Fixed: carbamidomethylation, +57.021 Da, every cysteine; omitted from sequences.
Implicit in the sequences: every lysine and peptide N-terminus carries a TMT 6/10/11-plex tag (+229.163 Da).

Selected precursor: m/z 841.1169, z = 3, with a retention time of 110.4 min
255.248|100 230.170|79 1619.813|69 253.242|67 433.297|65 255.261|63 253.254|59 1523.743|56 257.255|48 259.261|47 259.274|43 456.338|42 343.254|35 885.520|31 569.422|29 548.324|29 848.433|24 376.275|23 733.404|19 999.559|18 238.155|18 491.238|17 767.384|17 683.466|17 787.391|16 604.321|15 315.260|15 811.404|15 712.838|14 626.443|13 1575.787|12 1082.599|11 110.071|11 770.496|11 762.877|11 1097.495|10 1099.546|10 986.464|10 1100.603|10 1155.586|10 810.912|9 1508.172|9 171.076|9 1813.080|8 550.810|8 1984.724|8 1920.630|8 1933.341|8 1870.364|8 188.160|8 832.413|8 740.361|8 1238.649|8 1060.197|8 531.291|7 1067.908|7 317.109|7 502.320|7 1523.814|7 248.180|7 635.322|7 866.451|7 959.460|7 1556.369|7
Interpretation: IILGGSDNTVSM(ox)IQDGQNGK
Confidence in the match: 99%
Modifications: oxidation on M12
Precursor error: +1.2 ppm
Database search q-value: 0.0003
Protein match: Farnesoic acid O-methyl transferase domain-containing protein (MGAL_10B025937, A0A8B6BT39)
Residues: 89-108
Neutral mass: 2520.329 Da
Residues whose order the peaks leave open: T9-N18
Peak labels: whole tag = 230.170; a1 = 315.260; SDN internal = 317.109; b1 = 343.254; y1 = 376.275; y2 = 433.297; b2 = 456.338; b3 = 569.422; b4 = 626.443; b5 = 683.466; b6 = 770.496; b7 = 885.520; b8 = 999.559; b9-H2O = 1082.599

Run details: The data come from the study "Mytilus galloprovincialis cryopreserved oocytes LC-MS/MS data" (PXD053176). The sample derives from Mytilus galloprovincialis. Sample conditions: material: oocytes; multiplexed conditions: seawater control, DMSO 1.5 M, ethylene glycol 1.5 M, each cryoprotectant with flash freezing or monitored slow freezing; fraction: 4. The enzyme used for digestion was trypsin. The measurements were made on LTQ Orbitrap Elite.